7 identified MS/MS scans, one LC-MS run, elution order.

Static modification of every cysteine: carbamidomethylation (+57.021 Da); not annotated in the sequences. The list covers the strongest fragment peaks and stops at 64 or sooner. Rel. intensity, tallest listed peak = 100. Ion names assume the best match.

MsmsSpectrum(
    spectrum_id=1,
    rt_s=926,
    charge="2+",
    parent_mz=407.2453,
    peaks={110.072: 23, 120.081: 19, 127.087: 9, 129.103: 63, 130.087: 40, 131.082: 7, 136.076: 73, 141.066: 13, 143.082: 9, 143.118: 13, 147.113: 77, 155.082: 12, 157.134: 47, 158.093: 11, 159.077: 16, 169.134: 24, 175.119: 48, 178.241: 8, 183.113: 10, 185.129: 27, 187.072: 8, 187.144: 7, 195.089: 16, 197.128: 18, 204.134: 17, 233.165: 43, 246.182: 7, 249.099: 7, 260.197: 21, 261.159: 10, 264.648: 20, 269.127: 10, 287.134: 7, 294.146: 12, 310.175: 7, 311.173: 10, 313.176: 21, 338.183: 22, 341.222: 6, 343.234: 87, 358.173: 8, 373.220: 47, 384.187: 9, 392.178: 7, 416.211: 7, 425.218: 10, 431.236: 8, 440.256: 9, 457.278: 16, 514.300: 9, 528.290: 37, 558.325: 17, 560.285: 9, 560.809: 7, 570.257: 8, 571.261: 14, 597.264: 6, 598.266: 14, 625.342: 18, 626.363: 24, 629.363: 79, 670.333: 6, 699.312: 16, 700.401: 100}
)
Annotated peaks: {"y1 +K": 147.113, "y2 +V": 246.182, "y3 +P": 343.234, "y4 +N": 457.278, "y5 +T": 558.325, "y6 +A": 629.363, "y7 +A": 700.401, "b2 +IA": 185.129, "y1-18": 129.103, "y1-17": 130.087, "a2": 157.134, "internal-ATN-18": 269.127, "internal-ATN": 287.134, "internal-NPV": 311.173, "internal-AATN": 358.173, "internal-ATNP": 384.187}
Top hit: IAATNPVK (99%)
Formula: C36H64N10O11 | Neutral mass: 812.476 Da

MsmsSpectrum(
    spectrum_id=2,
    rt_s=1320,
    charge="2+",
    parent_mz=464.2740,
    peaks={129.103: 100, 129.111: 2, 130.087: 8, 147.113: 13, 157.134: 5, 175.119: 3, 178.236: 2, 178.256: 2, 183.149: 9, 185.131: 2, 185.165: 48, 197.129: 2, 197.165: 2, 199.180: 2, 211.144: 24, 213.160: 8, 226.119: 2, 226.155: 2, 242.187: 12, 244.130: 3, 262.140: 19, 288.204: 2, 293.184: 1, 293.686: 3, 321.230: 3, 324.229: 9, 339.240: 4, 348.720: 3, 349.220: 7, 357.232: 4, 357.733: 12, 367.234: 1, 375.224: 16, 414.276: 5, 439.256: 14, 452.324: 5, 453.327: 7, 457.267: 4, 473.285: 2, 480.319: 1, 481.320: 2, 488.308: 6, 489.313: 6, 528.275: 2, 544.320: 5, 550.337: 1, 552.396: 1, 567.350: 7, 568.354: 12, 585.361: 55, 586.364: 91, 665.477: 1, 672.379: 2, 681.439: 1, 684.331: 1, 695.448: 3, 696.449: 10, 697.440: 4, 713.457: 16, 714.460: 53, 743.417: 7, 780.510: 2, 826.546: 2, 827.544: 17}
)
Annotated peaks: {"y1 +R": 175.119, "y4 +IAN": 473.285, "y5 +A": 544.320, "y6 +Q": 672.379, "y7 +A": 743.417, "b2 +AI": 185.131, "b6": 568.354, "b6-18": 550.337, "a2": 157.134}
Top hit: AIAQAIANR (90%)
Formula: C39H70N14O12 | Neutral mass: 926.533 Da

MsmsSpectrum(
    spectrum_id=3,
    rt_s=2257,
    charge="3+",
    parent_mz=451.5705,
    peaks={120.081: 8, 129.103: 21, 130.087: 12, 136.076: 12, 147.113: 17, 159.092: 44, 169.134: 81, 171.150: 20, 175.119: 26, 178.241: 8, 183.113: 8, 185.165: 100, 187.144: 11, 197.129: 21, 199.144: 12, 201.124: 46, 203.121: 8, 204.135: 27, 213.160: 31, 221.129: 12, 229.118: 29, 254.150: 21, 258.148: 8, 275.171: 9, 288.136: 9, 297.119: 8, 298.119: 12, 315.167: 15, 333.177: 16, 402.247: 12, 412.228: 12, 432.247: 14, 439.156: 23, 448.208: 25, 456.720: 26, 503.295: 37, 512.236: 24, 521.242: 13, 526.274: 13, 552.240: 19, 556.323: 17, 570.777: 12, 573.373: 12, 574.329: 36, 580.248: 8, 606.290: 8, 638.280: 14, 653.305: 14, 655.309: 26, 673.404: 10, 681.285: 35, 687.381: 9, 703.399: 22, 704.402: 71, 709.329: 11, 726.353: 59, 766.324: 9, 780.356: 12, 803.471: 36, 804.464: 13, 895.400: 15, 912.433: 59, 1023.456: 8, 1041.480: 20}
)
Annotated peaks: {"y1 +K": 147.113, "y2 +Q": 275.171, "y3 +H": 412.228, "y4 +N": 526.274, "y6 +AE": 726.353, "y7 +W": 912.433, "y7(2+)": 456.720, "y8 +E": 1041.480, "y8(2+)": 521.242, "y9(2+) +V": 570.777, "b2 +LV": 213.160, "y1-18": 129.103, "y1-17": 130.087, "y2-17": 258.148, "y6-17": 709.329, "y7-17": 895.400, "y7-17(2+)": 448.208, "y8-18": 1023.456, "y8-18(2+)": 512.236, "a2": 185.165, "immonium W": 159.092}
Top hit: LVVEWAENHQK (99%)
Formula: C61H93N17O18 | From protein: Transcriptional regulator (Moth_0618, Q2RKU1) | Neutral mass: 1351.690 Da
Further peaks fit a co-eluting peptide: DGHEIEVATNLR (3+), giving y1 175.119, y3 402.247, b4 439.156, y4 503.295, b5 552.240, y5 574.329, y6 673.404, b6 681.285, b7 780.356

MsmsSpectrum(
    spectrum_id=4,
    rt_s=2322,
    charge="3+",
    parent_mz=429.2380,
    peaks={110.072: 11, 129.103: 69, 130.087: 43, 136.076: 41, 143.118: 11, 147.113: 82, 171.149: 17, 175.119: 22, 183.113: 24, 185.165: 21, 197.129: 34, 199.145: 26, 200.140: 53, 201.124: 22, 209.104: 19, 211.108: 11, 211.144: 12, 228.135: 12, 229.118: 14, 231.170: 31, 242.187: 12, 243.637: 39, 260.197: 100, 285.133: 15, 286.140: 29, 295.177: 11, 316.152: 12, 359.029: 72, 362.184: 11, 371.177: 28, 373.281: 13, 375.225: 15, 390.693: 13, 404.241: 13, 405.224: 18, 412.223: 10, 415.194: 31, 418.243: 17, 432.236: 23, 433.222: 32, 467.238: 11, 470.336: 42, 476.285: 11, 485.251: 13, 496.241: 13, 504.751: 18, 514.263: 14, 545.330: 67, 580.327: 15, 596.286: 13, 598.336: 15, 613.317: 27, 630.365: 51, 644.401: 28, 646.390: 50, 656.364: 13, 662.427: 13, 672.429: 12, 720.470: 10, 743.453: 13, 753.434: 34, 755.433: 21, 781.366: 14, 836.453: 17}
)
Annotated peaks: {"y1 +K": 147.113, "y2 +L": 260.197, "y3 +D": 375.225, "y5 +GL": 545.330, "y7 +YQ": 836.453, "b5": 613.317, "y1-18": 129.103, "y1-17": 130.087, "y2-18": 242.187, "y6-17": 656.364, "y9-17(2+)": 514.263, "b3-18": 295.177, "b4-18": 432.236, "b4-17": 433.222, "b5-17": 596.286, "b6-18(2+)": 362.184, "b7-17": 781.366, "b7-18(2+)": 390.693, "b9-18(2+)": 504.751, "internal-GLD": 286.140, "internal-LAHY": 485.251, "immonium H": 110.072, "immonium Y": 136.076}
Top hit: QLAHYQGLDLK (90%)
Formula: C58H92N16O17 | Neutral mass: 1284.692 Da
Further peaks fit a co-eluting peptide: NLCPLIK (2+), giving b2 228.135, y3 373.281, y4 470.336, y5 630.365, y6 743.453

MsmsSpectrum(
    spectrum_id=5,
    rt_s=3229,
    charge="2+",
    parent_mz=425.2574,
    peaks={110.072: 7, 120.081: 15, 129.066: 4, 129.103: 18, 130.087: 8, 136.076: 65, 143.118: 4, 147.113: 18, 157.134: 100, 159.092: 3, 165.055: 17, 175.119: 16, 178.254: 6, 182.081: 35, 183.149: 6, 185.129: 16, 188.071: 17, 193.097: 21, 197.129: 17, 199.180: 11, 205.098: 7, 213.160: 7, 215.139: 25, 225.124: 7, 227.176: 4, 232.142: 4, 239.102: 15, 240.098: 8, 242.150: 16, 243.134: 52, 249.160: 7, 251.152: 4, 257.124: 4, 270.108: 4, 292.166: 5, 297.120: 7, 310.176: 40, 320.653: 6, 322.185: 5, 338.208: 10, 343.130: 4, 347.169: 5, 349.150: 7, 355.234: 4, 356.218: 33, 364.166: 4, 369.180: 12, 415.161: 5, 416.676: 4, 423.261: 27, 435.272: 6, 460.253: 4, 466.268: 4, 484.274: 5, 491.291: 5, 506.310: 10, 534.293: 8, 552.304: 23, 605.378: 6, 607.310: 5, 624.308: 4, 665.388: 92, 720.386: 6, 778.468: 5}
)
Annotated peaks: {"y1 +K": 147.113, "y2 +Y": 310.176, "y3 +L": 423.261, "y4 +E": 552.304, "y5 +L": 665.388, "y6 +I": 778.468, "b2 +AI": 185.129, "y1-18": 129.103, "y1-17": 130.087, "y2-18": 292.166, "y4-18": 534.293, "a2": 157.134, "internal-IL-28": 199.180, "internal-LE-28": 215.139, "internal-LE-18": 225.124, "internal-IL": 227.176, "internal-LE": 243.134, "internal-ILE-18": 338.208, "internal-ILE": 356.218, "immonium Y": 136.076}
Top hit: AILELYK (99%)
Formula: C41H68N8O11 | From protein: Uncharacterized protein (Moth_0318, Q2RLN7) | Neutral mass: 848.500 Da

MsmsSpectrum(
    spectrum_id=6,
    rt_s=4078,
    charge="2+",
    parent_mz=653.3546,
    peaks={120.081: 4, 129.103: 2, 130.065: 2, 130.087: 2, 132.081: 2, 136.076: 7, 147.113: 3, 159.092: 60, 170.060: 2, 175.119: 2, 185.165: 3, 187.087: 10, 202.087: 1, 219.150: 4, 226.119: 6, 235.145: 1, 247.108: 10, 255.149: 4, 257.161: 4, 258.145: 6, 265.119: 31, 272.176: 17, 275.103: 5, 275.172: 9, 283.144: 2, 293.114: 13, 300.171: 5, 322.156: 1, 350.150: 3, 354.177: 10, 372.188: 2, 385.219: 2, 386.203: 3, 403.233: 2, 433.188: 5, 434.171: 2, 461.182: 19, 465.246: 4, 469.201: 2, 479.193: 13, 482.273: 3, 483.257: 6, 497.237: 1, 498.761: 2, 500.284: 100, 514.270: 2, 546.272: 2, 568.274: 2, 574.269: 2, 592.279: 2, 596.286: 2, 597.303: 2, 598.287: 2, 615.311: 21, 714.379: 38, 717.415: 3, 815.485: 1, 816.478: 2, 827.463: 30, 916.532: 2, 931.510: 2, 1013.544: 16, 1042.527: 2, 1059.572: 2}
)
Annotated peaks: {"y1 +K": 147.113, "y7": 717.415, "y8 +V": 816.478, "y9 +D": 931.510, "y10 +Q": 1059.572, "y1-18": 129.103, "y1-17": 130.087, "a2": 219.150, "immonium F": 120.081}
Top hit: FVQDVASAIDIK (90%)
Formula: C59H96N14O19 | From protein: Dihydrodipicolinate synthetase (Moth_0631, Q2RKS9) | Neutral mass: 1304.695 Da
Further peaks fit a co-eluting peptide: EYWIVDPQQK (2+), giving y2 275.172, b2 293.114, y3 403.233, b3 479.193, y4 500.284, b4 592.279, y5 615.311, y6 714.379, y7 827.463, y8 1013.544

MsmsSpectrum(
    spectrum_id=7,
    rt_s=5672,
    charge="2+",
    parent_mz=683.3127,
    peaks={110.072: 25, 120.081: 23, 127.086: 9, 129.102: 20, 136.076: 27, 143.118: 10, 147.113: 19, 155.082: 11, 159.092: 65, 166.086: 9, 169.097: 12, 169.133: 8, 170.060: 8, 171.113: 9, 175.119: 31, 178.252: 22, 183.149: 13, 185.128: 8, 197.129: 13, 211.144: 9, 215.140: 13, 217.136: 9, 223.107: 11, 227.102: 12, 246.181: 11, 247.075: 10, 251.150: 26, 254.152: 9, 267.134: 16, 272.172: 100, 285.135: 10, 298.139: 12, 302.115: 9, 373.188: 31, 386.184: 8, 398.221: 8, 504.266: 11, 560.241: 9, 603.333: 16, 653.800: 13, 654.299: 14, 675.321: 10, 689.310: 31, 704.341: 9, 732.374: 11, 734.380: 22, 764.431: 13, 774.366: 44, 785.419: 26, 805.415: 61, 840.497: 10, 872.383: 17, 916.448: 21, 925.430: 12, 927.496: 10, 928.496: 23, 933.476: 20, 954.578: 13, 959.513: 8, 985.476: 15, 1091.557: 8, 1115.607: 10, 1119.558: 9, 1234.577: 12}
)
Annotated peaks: {"y1 +K": 147.113, "y2 +V": 246.181, "y4 +EE": 504.266, "y5 +V": 603.333, "y6 +M": 734.380, "y7 +A": 805.415, "y8 +Q": 933.476, "y9 +W": 1119.558, "y10 +D": 1234.577, "b2 +MD": 247.075, "y1-18": 129.102, "y8-17": 916.448, "internal-WQA": 386.184, "immonium W": 159.092}
Top hit: MDWQAMVEEVK (99%)
Formula: C59H92N14O19S2 | From protein: DNA polymerase III subunit delta (Moth_0576, Q2RKY3) | Neutral mass: 1364.611 Da

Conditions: Taxon: Moorella thermoacetica ATCC 39073. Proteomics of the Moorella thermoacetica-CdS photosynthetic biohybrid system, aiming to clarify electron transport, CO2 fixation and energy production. The sample: strain: ATCC 39073. Cleavage enzyme: trypsin. MS/MS on Orbitrap Fusion Lumos, fragmentation by HCD.